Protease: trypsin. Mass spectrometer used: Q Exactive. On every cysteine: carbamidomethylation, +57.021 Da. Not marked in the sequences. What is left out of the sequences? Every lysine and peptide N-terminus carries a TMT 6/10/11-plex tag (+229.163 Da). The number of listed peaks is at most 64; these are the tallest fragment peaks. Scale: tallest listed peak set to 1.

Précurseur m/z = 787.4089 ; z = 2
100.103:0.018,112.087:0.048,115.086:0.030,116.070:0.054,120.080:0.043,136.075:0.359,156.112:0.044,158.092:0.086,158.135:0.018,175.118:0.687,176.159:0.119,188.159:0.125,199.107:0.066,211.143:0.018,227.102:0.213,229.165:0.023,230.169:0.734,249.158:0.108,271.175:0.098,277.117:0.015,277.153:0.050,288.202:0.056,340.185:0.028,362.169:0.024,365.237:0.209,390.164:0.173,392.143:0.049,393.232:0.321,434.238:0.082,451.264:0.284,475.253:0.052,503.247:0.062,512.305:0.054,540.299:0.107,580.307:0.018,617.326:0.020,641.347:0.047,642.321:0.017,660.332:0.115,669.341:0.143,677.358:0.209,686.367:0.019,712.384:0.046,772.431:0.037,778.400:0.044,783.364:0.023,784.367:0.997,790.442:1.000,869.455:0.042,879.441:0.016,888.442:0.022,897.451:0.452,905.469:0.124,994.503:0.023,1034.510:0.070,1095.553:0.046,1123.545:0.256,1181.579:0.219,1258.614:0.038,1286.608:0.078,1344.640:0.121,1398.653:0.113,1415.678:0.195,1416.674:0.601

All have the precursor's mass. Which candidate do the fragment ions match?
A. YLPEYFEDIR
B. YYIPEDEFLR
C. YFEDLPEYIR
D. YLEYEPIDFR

Choice C, YFEDLPEYIR. Looking at matched b and y ions, we get 5 for A, 5 for B, 17 for C and 3 for D.

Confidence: secure
Assigned peaks:
112.087,imm. R-NH3
120.080,imm. F
136.075,imm. Y
158.092,y1-NH3+
175.118,y1+
199.107,internal PE-CO
211.143,internal LP
227.102,internal PE
230.169,whole tag
249.158,internal YI-CO
271.175,y2-NH3+
277.117,internal FE
277.153,internal YI
288.202,y2+
340.185,internal LPE
365.237,a1+
390.164,internal PEY
392.143,internal FED
393.232,b1+
434.238,y3-NH3+
451.264,y3+
503.247,internal LPEY
512.305,a2+
540.299,b2+
580.307,y4+
641.347,a3+
660.332,y5-NH3+
669.341,b3+
677.358,y5+
772.431,y6-H2O+
778.400,prec-H2O++
784.367,b4+
790.442,y6+
869.455,a5+
879.441,b5-H2O+
888.442,y7-NH3+
897.451,b5+
905.469,y7+
994.503,b6+
1034.510,y8+
1095.553,a7+
1123.545,b7+
1181.579,y9+
1258.614,a8+
1286.608,b8+